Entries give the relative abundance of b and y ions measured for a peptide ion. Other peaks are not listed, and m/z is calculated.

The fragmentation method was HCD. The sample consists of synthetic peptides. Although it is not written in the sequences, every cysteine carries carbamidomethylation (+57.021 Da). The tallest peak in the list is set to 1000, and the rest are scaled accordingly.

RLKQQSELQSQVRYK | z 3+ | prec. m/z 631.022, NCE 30
147.113; 182 = y1
270.192; 91 = b2
390.722; 91 = y6²⁺
398.287; 91 = b3
435.743; 273 = b7²⁺
454.751; 182 = y7²⁺
466.277; 182 = y3
492.285; 273 = b8²⁺
511.293; 273 = y8²⁺
526.346; 182 = b4
556.315; 273 = b9²⁺
565.346; 273 = y4
599.831; 545 = b10²⁺
619.330; 273 = y10²⁺
663.860; 91 = b11²⁺
693.404; 273 = y5
780.436; 1000 = y6
791.445; 182 = b13²⁺
870.479; 273 = b7
872.976; 91 = b14²⁺
908.495; 727 = y7
983.563; 182 = b8
1021.579; 273 = y8
1237.654; 182 = y10

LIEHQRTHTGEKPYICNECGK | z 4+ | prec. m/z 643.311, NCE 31
147.113; 121 = y1
204.134; 182 = y2
227.175; 303 = b2
364.165; 273 = y3
384.144; 61 = y6²⁺
389.222; 61 = b6²⁺
440.686; 61 = y7²⁺
493.208; 61 = y4
493.277; 30 = b4
508.275; 91 = b8²⁺
509.939; 30 = b13³⁺
564.294; 121 = b14³⁺
570.744; 273 = y9²⁺
601.988; 121 = b15³⁺
607.250; 212 = y5
621.336; 30 = b5
634.792; 242 = y10²⁺
650.637; 91 = y16³⁺
651.831; 182 = b11²⁺
693.323; 212 = y17³⁺
715.879; 333 = b12²⁺
727.824; 61 = y12²⁺
736.360; 30 = b18³⁺
739.009; 455 = y18³⁺
767.281; 606 = y6
778.348; 151 = y13²⁺
782.023; 1000 = y19³⁺
819.718; 151 = y20³⁺
845.937; 91 = b14²⁺
880.365; 364 = y7
1039.481; 61 = y17²⁺
1043.428; 121 = y8
1140.481; 455 = y9

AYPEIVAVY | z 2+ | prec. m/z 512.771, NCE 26
182.081; 1000 = y1
235.108; 90 = b2
281.150; 110 = y2
332.160; 20 = b3
352.187; 40 = y3
451.255; 40 = y4
461.203; 30 = b4
574.287; 70 = b5
673.356; 140 = b6
744.393; 350 = b7
790.435; 90 = y7
843.461; 130 = b8

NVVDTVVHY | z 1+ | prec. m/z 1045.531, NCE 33
214.119; 280 = b2
313.187; 240 = b3
319.140; 1000 = y2
418.208; 330 = y3
428.214; 120 = b4
517.277; 70 = y4
529.262; 380 = b5
618.325; 110 = y5
628.330; 280 = b6
727.398; 130 = b7
733.352; 90 = y6
832.420; 50 = y7
864.457; 150 = b8

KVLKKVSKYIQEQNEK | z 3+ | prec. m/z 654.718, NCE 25
147.113; 190 = y1
228.171; 130 = b2
276.155; 110 = y2
341.255; 130 = b3
390.198; 80 = y3
456.324; 610 = b8²⁺
469.350; 230 = b4
518.257; 100 = y4
526.256; 100 = y8²⁺
537.855; 400 = b9²⁺
590.304; 100 = y9²⁺
594.397; 750 = b10²⁺
597.445; 110 = b5
633.820; 140 = y10²⁺
647.299; 230 = y5
658.427; 230 = b11²⁺
683.354; 190 = y11²⁺
722.948; 280 = b12²⁺
747.402; 530 = y12²⁺
775.358; 480 = y6
783.545; 80 = b7
786.977; 150 = b13²⁺
811.449; 490 = y13²⁺
843.999; 160 = b14²⁺
867.991; 1000 = y14²⁺
888.442; 290 = y7
908.520; 320 = b15²⁺
917.525; 730 = y15²⁺
1051.505; 330 = y8

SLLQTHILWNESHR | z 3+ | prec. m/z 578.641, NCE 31
175.119; 256 = y1
201.123; 535 = b2
312.178; 70 = y2
314.207; 70 = b3
321.651; 23 = y5²⁺
399.210; 186 = y3
414.691; 47 = y6²⁺
528.253; 209 = y4
596.305; 302 = y9²⁺
642.295; 395 = y5
646.828; 326 = y10²⁺
710.858; 256 = y11²⁺
711.872; 70 = b12²⁺
767.400; 1000 = y12²⁺
793.457; 93 = b7
823.942; 47 = y13²⁺
828.375; 442 = y6
906.541; 70 = b8
941.459; 488 = y7
1054.543; 209 = y8
1191.602; 70 = y9
1292.649; 70 = y10

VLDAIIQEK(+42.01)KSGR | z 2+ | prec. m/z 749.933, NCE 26
213.160; 70 = b2
232.140; 70 = y2
319.172; 200 = y3
328.187; 220 = b3
399.224; 540 = b4
447.267; 170 = y4
494.283; 130 = y8²⁺
512.308; 350 = b5
550.825; 80 = y9²⁺
586.343; 520 = y10²⁺
617.373; 150 = y5
625.392; 70 = b6
643.857; 650 = y11²⁺
700.399; 270 = y12²⁺
746.416; 310 = y6
874.474; 690 = y7
987.558; 1000 = y8
1052.599; 60 = b9
1100.642; 280 = y9
1171.679; 60 = y10
1286.706; 310 = y11

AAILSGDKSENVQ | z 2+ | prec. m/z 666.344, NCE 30
143.081; 100 = b2
147.076; 770 = y1
246.145; 180 = y2
256.166; 1000 = b3
369.250; 150 = b4
456.282; 110 = b5
543.775; 40 = b11²⁺
819.384; 50 = y7
876.406; 380 = y8
963.438; 760 = y9
972.500; 90 = b10
1076.522; 420 = y10
1086.543; 340 = b11
1185.611; 200 = b12

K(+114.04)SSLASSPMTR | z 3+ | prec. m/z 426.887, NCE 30
175.119; 90 = y1
252.634; 570 = y4²⁺
276.167; 100 = y2
296.150; 50 = y5²⁺
330.177; 40 = b2
407.207; 310 = y3
417.209; 140 = b3
504.260; 1000 = y4
530.293; 220 = b4
591.292; 200 = y5
601.330; 140 = b5
678.324; 280 = y6
688.362; 70 = b6
749.361; 100 = y7
775.394; 20 = b7

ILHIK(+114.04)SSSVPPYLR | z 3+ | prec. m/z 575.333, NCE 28
175.119; 40 = y1
227.175; 20 = b2
274.663; 40 = y4²⁺
323.190; 650 = y5²⁺
364.234; 100 = b3
451.266; 10 = y3
477.318; 40 = b4
490.780; 30 = b8²⁺
540.314; 50 = b9²⁺
548.319; 290 = y4
645.372; 1000 = y5
719.456; 30 = b5
744.440; 30 = y6
805.954; 20 = y13²⁺
831.472; 30 = y7
893.520; 20 = b7
918.504; 10 = y8
980.552; 60 = b8
1005.536; 20 = y9
1079.621; 150 = b9

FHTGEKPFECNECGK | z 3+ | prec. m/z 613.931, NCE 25
204.134; 23 = y2
285.135; 407 = b2
364.165; 23 = y3
386.182; 58 = b3
570.726; 70 = y9²⁺
572.246; 12 = b5
607.250; 23 = y5
634.774; 35 = y10²⁺
700.341; 12 = b6
727.806; 198 = y12²⁺
738.814; 12 = b12²⁺
767.281; 47 = y6
778.329; 1000 = y13²⁺
846.859; 12 = y14²⁺
847.340; 23 = b14²⁺
896.324; 23 = y7
1043.392; 23 = y8
1140.445; 93 = y9

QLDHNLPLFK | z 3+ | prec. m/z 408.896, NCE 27
147.113; 250 = y1
252.663; 270 = y4²⁺
294.181; 570 = y2
304.643; 40 = b5²⁺
309.205; 20 = y5²⁺
407.265; 220 = y3
434.756; 80 = y7²⁺
492.269; 100 = y8²⁺
494.236; 30 = b4
504.318; 1000 = y4
539.788; 20 = b9²⁺
548.811; 60 = y9²⁺
608.279; 50 = b5
617.402; 70 = y5
721.363; 30 = b6
731.445; 80 = y6